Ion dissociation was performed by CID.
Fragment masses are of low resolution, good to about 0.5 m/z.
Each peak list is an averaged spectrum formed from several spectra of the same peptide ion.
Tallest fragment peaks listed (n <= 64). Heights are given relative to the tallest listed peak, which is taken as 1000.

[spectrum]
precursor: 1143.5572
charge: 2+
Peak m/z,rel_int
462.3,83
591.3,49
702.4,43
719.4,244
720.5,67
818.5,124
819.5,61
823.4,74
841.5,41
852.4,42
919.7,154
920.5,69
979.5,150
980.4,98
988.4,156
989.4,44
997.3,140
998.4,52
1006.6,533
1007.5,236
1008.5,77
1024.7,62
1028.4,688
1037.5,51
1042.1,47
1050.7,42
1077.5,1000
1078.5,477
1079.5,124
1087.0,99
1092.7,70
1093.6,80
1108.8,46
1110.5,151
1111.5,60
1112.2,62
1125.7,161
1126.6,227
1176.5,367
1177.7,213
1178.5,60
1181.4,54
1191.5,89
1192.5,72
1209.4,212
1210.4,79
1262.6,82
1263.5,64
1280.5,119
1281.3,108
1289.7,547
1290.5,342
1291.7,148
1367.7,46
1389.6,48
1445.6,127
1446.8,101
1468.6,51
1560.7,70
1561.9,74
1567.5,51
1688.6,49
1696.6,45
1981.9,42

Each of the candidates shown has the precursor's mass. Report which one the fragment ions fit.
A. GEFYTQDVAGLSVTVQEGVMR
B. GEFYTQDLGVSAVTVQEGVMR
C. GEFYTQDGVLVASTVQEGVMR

Candidate C. A count of matched b and y ions gives 14 for A, 15 for B and 21 for C.

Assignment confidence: very strong, 99%
Fragment annotation:
462.3 y4
591.3 y5
719.4 y6
818.5 y7
919.7 y8
1006.6 y9
1077.5 y10
1176.5 y11
1289.7 y12
1445.6 y14
1560.7 y15
1050.7 y19^2
841.5 b7
997.3 b9
1110.5 b10
1209.4 b11
1280.5 b12
1367.7 b13
1468.6 b14
702.4 y6-NH3
988.4 y9-H2O
823.4 b7-H2O
979.5 b9-H2O
1093.6 b10-NH3
1191.5 b11-H2O
1262.6 b12-H2O
720.5 y6 13C
819.5 y7 13C
998.4 b9 13C
1007.5 y9 13C
1078.5 y10 13C
1111.5 b10 13C
1177.7 y11 13C
1210.4 b11 13C
1281.3 b12 13C
1290.5 y12 13C